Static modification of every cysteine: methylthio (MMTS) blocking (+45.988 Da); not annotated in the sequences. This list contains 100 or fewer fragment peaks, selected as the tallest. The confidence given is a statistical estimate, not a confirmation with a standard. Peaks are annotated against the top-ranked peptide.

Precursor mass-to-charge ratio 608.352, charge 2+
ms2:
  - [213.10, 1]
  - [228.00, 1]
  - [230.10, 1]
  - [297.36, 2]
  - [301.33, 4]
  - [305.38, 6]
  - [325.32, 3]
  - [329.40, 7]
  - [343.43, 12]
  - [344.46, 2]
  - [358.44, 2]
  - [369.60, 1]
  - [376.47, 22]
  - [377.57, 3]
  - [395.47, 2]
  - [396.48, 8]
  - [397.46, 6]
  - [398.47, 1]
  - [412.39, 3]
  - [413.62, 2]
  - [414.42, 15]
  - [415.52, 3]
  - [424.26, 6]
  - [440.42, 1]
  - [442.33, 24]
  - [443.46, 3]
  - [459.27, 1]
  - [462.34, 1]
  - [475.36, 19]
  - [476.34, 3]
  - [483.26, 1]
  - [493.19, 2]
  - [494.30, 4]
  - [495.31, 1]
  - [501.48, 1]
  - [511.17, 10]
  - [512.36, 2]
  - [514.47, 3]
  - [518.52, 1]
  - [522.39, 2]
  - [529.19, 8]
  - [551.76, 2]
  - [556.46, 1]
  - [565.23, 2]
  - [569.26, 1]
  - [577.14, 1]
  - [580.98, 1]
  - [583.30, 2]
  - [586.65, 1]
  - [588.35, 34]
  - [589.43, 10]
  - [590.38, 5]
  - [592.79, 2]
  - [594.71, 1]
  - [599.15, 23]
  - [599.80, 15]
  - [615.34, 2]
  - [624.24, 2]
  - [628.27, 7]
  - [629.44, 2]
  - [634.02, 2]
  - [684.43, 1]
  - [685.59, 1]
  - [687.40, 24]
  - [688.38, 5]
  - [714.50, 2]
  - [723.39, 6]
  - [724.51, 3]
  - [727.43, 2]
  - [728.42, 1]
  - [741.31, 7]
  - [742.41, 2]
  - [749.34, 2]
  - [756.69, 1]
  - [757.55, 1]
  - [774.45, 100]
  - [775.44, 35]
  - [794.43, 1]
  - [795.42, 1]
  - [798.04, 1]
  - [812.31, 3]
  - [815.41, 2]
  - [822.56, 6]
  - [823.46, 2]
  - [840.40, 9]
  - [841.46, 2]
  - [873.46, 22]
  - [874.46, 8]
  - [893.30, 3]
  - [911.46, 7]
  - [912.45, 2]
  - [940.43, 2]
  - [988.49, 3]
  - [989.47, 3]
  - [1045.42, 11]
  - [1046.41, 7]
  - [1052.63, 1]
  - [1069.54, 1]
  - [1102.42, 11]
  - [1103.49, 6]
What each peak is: 475.36 = y5+, 588.35 = y6+ +L, 687.40 = y7+ +V, 774.45 = y8+ +S, 873.46 = y9+ +V, 988.49 = y10+ +D, 1045.42 = y11+ +G, 1102.42 = y12+ +G, 551.76 = y12++, 442.33 = b5+, 529.19 = b6+ +S, 628.27 = b7+ +V, 741.31 = b8+ +L, 840.40 = b9+ +V, 911.46 = b10+ +A, 424.26 = b5-H2O+, 511.17 = b6-H2O+, 723.39 = b8-H2O+, 822.56 = b9-H2O+, 599.15 = precursor-H2O++, 443.46 = b5+ iso1, 476.34 = y5+ iso1, 512.36 = b6-H2O+ iso1, 589.43 = y6+ iso1, 629.44 = b7+ iso1, 688.38 = y7+ iso1, 724.51 = b8-H2O+ iso1, 742.41 = b8+ iso1, 775.44 = y8+ iso1, 823.46 = b9-H2O+ iso1, 841.46 = b9+ iso1, 874.46 = y9+ iso1, 912.45 = b10+ iso1, 1046.41 = y11+ iso1, 1103.49 = y12+ iso1
Suggested sequence: LGGDVSVLVAGTK (near certain)
Mods: none; Backbone bonds with an ion: 10 of 12; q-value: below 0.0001; Protein match: Electron transfer flavoprotein subunit alpha (BEMITA_LOCUS13043, A0A9P0AMY5); Protein positions: 52-64; Residues whose order the peaks leave open: G11-K13

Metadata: Sample species: Bemisia tabaci. Sample conditions: material: whole adult insects; medium: cotton seedlings. Digestion was done with trypsin. Measurements were performed with LTQ Orbitrap Velos as the instrument. Fragments were measured at unit resolution, so match them within 0.5 m/z.